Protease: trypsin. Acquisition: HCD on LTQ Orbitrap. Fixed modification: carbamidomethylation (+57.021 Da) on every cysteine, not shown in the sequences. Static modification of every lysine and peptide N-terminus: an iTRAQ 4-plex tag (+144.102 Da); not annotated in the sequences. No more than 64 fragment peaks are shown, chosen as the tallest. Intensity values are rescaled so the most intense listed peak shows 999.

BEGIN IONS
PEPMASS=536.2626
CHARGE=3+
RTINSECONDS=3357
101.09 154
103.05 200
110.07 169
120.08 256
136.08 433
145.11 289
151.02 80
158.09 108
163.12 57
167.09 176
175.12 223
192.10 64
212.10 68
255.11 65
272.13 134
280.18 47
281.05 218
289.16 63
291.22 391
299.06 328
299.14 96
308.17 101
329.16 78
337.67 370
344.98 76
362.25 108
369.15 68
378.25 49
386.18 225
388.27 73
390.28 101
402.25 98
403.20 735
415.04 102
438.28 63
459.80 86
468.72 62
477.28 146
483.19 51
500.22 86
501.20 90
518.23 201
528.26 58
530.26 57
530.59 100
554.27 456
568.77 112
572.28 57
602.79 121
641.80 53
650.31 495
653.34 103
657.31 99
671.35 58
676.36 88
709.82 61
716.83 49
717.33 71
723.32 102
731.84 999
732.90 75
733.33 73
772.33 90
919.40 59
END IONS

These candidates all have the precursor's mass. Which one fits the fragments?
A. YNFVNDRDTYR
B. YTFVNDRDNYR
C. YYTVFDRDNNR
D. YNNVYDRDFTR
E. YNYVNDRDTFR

Best fit: C

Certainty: confident
Peak identities:
175.12 y1
289.16 y2
403.20 y3
518.23 y4
337.67 y5++
468.72 y7++
568.77 y9++
650.31 y10++
308.17 b1
572.28 b3
671.35 b4
602.79 b8++
716.83 b10++
158.09 y1-NH3
272.13 y2-NH3
386.18 y3-NH3
500.22 y4-H2O
501.20 y4-NH3
657.31 y5-NH3
329.16 y5-NH3++
772.33 y6-NH3
919.40 y7-NH3
641.80 y10-NH3++
554.27 b3-H2O
653.34 b4-H2O
280.18 a1
530.26 p-H2O+++
530.59 p-NH3+++
120.08 immonium F
136.08 immonium Y
145.11 whole tag
717.33 b10++ M+1